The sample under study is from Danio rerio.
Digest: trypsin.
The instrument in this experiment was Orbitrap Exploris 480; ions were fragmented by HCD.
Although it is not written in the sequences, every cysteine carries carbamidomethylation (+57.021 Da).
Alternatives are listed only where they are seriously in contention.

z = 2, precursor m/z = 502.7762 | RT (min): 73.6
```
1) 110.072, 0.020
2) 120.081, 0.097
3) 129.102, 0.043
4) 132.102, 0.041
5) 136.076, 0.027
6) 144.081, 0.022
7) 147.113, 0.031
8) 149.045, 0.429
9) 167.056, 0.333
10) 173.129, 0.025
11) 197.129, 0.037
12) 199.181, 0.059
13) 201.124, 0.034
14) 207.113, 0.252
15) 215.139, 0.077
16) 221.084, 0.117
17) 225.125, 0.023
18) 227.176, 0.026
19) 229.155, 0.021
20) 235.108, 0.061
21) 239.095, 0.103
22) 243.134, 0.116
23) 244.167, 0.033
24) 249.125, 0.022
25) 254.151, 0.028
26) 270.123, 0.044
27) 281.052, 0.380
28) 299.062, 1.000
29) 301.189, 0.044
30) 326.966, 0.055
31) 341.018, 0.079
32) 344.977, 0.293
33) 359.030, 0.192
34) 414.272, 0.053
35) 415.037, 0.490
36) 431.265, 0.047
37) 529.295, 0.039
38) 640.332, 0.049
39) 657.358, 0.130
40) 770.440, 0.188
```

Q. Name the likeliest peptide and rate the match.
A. SFIQDLGPK
Confidence: secure

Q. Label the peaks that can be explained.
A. 147.113 (y1), 244.167 (y2), 301.189 (y3), 414.272 (y4), 529.295 (y5), 657.358 (y6), 770.440 (y7), 235.108 (b2), 129.102 (y1-H2O), 640.332 (y6-NH3), 207.113 (a2), 120.081 (imm. F)